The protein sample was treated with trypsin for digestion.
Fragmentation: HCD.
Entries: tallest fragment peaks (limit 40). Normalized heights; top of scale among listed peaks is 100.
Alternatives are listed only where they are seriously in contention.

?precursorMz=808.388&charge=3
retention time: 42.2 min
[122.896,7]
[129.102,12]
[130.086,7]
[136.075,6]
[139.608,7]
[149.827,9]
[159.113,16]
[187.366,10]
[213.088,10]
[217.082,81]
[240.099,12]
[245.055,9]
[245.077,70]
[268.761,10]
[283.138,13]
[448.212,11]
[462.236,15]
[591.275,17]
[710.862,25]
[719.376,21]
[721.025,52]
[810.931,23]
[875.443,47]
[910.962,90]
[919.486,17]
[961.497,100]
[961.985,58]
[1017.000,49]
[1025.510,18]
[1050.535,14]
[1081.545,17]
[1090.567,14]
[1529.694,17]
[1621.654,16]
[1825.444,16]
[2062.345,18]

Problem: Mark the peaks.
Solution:
  462.236 y_3
  591.275 y_4
  719.376 y_5
  919.486 y_7
  1050.535 y_8
  710.862 y_11++
  810.931 y_13++
  875.443 y_14++
  910.962 y_15++
  961.497 y_16++
  1025.510 y_17++
  245.077 b_2
  129.102 y_1-H2O
  130.086 y_1-NH3
  1017.000 y_17-NH3++
  1081.545 y_18-NH3++
  217.082 a_2

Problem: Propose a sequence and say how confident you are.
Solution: DEEQTAESIKNQMTVKEWEK
P(correct): 0.99

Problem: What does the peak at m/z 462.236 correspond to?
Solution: That's y_3 at m/z 462.236, in other words the last 3 residues (WEK), charge 1+.

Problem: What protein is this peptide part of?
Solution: DNA replication licensing factor MCM6 (MCM6, Q14566), residues 317 to 336.

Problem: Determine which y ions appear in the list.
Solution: y3, y4, y5, y7, y8, y11, y13, y14, y15, y16 and y17.